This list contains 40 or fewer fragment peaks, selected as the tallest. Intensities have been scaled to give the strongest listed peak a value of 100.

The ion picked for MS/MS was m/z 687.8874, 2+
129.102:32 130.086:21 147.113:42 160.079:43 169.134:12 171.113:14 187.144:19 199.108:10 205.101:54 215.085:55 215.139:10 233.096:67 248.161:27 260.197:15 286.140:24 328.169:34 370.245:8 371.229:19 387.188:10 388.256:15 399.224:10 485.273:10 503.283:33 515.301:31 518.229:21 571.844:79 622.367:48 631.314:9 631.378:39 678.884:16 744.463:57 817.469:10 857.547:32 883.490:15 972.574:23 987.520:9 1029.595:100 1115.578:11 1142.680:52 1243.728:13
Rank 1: MTLGDILKDQLK, very high, 99%
Elemental formula: C60H107N15O19S | Precursor mass error: +1.0 ppm | Matched intensity: 90% | Cleavages seen: 11 of 11 | Precursor neutral mass: 1373.760 Da
Interpreted peaks: 129.102 (y(1)-H2O); 130.086 (y(1)-NH3); 147.113 (y(1)); 171.113 (int. LG); 187.144 (int. TL-CO); 205.101 (a(2)); 215.085 (b(2)-H2O); 215.139 (int. TL); 233.096 (b(2)); 260.197 (y(2)); 286.140 (int. LGD); 328.169 (b(3)-H2O); 370.245 (y(3)-H2O); 371.229 (y(3)-NH3); 387.188 (int. TLGD); 388.256 (y(3)); 399.224 (int. LGDI); 485.273 (y(4)-H2O); 503.283 (y(4)); 515.301 (y(9)^2); 518.229 (b(5)); 571.844 (y(10)^2); 622.367 (y(11)^2); 631.314 (b(6)); 631.378 (y(5)); 678.884 (precursor-H2O^2); 744.463 (y(6)); 857.547 (y(7)); 972.574 (y(8)); 987.520 (b(9)); 1029.595 (y(9)); 1115.578 (b(10)); 1142.680 (y(10)); 1243.728 (y(11))

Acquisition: Species listed for the study: Sulfurospirillum multivorans and Sulfurospirillum cavolei NBRC 109482. Recorded for this sample: material: cells; extract: crude extract, short SDS gel cleanup. The peptides result from digestion with trypsin. Spectra from Orbitrap Fusion, fragmentation method HCD.